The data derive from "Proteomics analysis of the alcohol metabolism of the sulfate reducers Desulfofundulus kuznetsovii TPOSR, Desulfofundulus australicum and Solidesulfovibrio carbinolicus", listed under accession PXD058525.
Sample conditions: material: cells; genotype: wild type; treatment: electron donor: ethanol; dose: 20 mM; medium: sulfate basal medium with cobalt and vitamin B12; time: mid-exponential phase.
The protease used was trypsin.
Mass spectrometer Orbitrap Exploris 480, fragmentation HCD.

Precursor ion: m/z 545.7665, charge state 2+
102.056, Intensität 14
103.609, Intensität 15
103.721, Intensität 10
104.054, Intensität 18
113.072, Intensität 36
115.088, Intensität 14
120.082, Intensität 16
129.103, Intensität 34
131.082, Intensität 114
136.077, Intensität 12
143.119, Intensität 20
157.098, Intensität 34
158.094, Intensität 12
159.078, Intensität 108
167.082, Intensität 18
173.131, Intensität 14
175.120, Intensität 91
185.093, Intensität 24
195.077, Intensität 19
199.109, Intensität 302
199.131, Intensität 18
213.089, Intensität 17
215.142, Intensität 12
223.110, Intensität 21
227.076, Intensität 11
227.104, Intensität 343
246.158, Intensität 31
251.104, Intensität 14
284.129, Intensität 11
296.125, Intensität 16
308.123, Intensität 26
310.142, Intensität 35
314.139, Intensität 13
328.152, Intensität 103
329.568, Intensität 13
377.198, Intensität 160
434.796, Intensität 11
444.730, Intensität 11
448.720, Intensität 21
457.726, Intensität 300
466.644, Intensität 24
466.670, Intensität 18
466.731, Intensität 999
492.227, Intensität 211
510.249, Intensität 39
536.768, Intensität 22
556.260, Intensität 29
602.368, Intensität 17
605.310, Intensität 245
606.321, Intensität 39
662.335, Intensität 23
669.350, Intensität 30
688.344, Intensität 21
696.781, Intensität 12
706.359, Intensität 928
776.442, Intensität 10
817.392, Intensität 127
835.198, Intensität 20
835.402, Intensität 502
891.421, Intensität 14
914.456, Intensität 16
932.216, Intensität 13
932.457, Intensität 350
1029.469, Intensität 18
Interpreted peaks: 175.120 y1 +R, 246.158 y2 +A, 377.198 y3 +M, 492.227 y4 +D, 605.310 y5 +L, 706.359 y6 +T, 835.402 y7 +E, 932.457 y8 +P, 466.731 y8(2+), 510.249 y9(2+) +S, 159.078 b2 +AS, 158.094 y1-17, 688.344 y6-18, 817.392 y7-18, 457.726 y8-18(2+), 131.082 a2, 157.098 internal SP-28, 167.082 internal SP-18, 185.093 internal SP, 199.109 internal PE-28, 215.142 internal TL, 227.104 internal PE, 296.125 internal SPE-18, 310.142 internal PET-18, 314.139 internal SPE, 328.152 internal PET, 102.056 immonium E, 104.054 immonium M
Candidate: ASPETLDMAR, probability 99%
Modified residues: none; Formula: C44H75N13O17S; Calculated mass: 1089.5125 Da; Share of listed intensity explained: 89%; Cleavages seen: 9 of 9; Order taken from the database: none